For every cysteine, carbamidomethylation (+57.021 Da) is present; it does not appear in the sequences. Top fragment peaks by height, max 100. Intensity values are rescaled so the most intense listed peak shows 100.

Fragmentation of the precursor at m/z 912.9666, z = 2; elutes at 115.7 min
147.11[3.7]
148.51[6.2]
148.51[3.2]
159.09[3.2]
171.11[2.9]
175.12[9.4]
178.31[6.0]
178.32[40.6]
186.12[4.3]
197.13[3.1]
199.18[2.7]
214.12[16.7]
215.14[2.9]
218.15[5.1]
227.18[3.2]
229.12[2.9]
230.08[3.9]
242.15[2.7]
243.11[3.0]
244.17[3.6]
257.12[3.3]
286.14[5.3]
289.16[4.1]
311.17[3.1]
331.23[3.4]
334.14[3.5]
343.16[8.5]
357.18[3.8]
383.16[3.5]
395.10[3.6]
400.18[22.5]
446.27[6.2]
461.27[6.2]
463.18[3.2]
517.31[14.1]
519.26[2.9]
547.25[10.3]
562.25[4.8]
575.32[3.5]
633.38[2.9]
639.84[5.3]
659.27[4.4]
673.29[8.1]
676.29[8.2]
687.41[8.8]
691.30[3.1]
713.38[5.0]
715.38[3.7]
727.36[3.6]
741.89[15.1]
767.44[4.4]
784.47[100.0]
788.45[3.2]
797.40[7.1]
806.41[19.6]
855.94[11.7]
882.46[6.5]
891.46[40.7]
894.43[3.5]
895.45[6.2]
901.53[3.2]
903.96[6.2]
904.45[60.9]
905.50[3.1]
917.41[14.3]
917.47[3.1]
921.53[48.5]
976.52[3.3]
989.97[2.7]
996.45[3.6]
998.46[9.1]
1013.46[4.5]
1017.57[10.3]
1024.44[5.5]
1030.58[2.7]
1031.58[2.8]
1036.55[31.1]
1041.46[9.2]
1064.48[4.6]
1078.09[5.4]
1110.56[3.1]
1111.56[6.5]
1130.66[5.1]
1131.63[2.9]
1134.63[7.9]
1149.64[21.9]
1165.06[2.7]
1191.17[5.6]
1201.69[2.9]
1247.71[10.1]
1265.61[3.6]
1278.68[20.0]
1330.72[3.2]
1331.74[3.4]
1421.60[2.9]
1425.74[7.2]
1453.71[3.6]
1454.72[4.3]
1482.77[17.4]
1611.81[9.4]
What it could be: {"[Carbamyl]-AVEGFELDHPGIAGTLR": "75%", "something else": "25%"}
Measured neutral mass: 1823.919 Da
Identified fragments: 175.12 y1, 446.27 y4, 517.31 y5, 687.41 y7, 784.47 y8, 921.53 y9, 461.27 y9++, 1036.55 y10, 1149.64 y11, 575.32 y11++, 1278.68 y12, 639.84 y12++, 1425.74 y13, 713.38 y13++, 1482.77 y14, 741.89 y14++, 1611.81 y15, 806.41 y15++, 855.94 y16++, 214.12 b2, 343.16 b3, 400.18 b4, 547.25 b5, 676.29 b6, 1041.46 b9, 767.44 y8-NH3, 1131.63 y11-H2O, 797.40 y15-H2O++, 186.12 a2, 519.26 a5, 1013.46 a9, 903.96 prec-H2O++, 904.45 prec-NH3++, 171.11 internal GI, 197.13 internal TL-H2O, 215.14 internal TL, 229.12 internal VE, 242.15 internal GIA, 286.14 internal VEG, 334.14 internal EGF, 463.18 internal EGFE

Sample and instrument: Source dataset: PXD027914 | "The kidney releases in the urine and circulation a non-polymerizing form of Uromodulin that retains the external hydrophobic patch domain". The sample: organism: Homo sapiens; method: Orbitrap Fusion Lumos, trypsin digest, EThcD. Protein cleavage by trypsin. MS2 fragmentation method: HCD.